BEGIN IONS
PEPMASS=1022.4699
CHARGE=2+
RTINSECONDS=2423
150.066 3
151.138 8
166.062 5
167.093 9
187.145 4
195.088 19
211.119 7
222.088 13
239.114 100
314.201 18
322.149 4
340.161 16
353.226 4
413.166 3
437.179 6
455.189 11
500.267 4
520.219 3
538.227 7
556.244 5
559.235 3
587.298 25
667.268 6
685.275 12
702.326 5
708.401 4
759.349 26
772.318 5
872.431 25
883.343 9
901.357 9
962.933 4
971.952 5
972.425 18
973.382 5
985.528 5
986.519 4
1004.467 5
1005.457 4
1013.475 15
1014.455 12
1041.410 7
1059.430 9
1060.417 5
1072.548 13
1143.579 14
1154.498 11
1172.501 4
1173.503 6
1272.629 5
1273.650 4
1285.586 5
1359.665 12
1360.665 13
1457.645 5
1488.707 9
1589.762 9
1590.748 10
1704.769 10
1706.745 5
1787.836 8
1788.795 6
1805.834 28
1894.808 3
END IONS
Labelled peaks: y(1) (151.14) | a(2) (211.12) | b(2) (239.11) | y(2) (314.20) | b(3)-H2O (322.15) | b(3) (340.16) | b(4)-H2O (437.18) | b(4) (455.19) | y(4) (500.27) | b(5)-H2O (538.23) | b(5) (556.24) | y(5) (587.30) | b(6)-H2O (667.27) | b(6) (685.28) | y(6) (702.33) | y(7) (759.35) | b(7) (772.32) | y(8) (872.43) | b(8)-H2O (883.34) | b(8) (901.36) | y(18)-H2O^2 (962.93) | y(18)^2 (971.95) | y(9) (985.53) | precursor-H2O^2 (1013.48) | b(10)-H2O (1041.41) | b(10) (1059.43) | y(10) (1072.55) | y(11) (1143.58) | b(11)-H2O (1154.50) | b(11) (1172.50) | b(11) M+1 (1173.50) | y(12) (1272.63) | b(12) (1285.59) | y(13) (1359.67) | y(13) M+1 (1360.67) | b(14) (1457.65) | y(14) (1488.71) | y(15) (1589.76) | y(16) (1704.77) | y(17)-H2O (1787.84) | y(17)-NH3 (1788.80) | y(17) (1805.83)
Call: THTDTESEASILGDSGEYK[Label:2H(4)] (prob. 0.99)
Modifications: a SILAC label on K19; Precursor mass error: +1.7 ppm; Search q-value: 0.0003; Source protein: Peptidyl-tRNA hydrolase 2, mitochondrial (PTRH2, Q9Y3E5); Residues: 48-66; Taxon: Homo sapiens; Residues the ladder does not order: G16-E17

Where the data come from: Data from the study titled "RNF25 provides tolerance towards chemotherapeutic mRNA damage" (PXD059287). Sample source (organism): Homo sapiens. Proteolysis was carried out with trypsin. Setup: Q Exactive Plus, HCD.